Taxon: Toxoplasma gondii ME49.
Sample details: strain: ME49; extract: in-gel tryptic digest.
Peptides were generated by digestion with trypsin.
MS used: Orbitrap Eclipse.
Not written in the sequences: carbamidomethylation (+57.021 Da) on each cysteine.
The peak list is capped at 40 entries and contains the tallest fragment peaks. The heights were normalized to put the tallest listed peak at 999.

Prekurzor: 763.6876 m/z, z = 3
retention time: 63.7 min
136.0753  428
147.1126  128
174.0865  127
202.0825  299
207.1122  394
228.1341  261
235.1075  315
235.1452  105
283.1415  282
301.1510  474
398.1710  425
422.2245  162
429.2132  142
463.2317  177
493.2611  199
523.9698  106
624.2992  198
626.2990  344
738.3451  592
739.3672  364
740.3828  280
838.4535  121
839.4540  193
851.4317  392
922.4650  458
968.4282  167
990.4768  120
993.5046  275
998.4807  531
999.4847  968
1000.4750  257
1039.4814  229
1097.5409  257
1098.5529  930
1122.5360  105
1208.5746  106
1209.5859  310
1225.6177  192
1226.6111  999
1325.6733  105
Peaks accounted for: y1 +K 147.1126, y4 +STS 422.2245, y5 +A 493.2611, y6 +M 624.2992, y7 +N 738.3451, y8 +I 851.4317, y9 +A 922.4650, y10 +A 993.5046, y11 +E 1122.5360, b2 +SF 235.1075, b3 +Y 398.1710, a2 207.1122, imm(Y) 136.0753
Proposed peptides:
1. SFYVGQEGQGNEAAINMASTSK	very strong, 99%
Modified residues: none
Formula: C96H149N27O36S
Matched intensity: 33%
Bonds covered: 11 of 21
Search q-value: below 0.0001
Protein match: Vacuolar ATP synthase subunit d, putative (TGME49_259010, A0A125YPI1)
Location: 305-326
Another precursor seems to contribute: NSVQVCVLYCGVK, 2+, precursor 763.38. Ions: b2 202.0825, b3 301.1510, y4 463.2317, y5 626.2990, y7 838.4535, y8 998.4807, y9 1097.5409